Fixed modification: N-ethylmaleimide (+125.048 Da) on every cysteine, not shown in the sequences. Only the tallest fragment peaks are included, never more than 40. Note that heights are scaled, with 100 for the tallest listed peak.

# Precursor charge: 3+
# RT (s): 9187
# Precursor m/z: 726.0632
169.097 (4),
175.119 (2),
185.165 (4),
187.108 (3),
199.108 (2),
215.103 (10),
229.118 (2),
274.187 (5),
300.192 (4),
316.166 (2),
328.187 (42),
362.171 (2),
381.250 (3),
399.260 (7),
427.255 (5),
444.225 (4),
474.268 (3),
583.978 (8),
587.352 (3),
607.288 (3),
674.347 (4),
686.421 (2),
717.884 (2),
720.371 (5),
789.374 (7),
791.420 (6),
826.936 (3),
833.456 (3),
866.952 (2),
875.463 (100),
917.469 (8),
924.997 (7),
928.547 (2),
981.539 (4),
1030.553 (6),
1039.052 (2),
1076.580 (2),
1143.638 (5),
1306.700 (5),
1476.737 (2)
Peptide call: VDLVPAFQYLLKDAEAEVR (confident, 99%)
Mods: none; Formula: C100H158N24O30; Theoretical neutral mass: 2175.1576 Da; Mass error: +4.7 ppm; Neutral mass: 2175.168 Da; Order not fixed by the main ion series: A14-E15, A16-E17
Ions assigned: 169.097 internal PA, 175.119 y1+, 187.108 a2+, 215.103 b2+, 229.118 internal DL, 274.187 y2+, 300.192 a3+, 316.166 internal PAF, 328.187 b3+, 381.250 internal LVPA, 399.260 a4+, 427.255 b4+, 444.225 internal PAFQ, 474.268 y4+, 607.288 internal PAFQY, 674.347 y6+, 717.884 y12++, 720.371 internal PAFQYL, 789.374 y7+, 791.420 y13++, 826.936 y14++, 866.952 y15-NH3++, 875.463 y15++, 917.469 y8+, 924.997 y16++, 981.539 y17++, 1030.553 y9+, 1039.052 y18++, 1143.638 y10+, 1306.700 y11+

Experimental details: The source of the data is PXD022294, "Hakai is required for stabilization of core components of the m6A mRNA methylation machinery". The sample analysed here came from Drosophila melanogaster. Recorded for this sample: strain: S2R+; material: cells; silac mix: Hakai knockdown (heavy) vs lacZ control knockdown (light), forward. Digest: trypsin. These are HCD spectra acquired on Q Exactive Plus.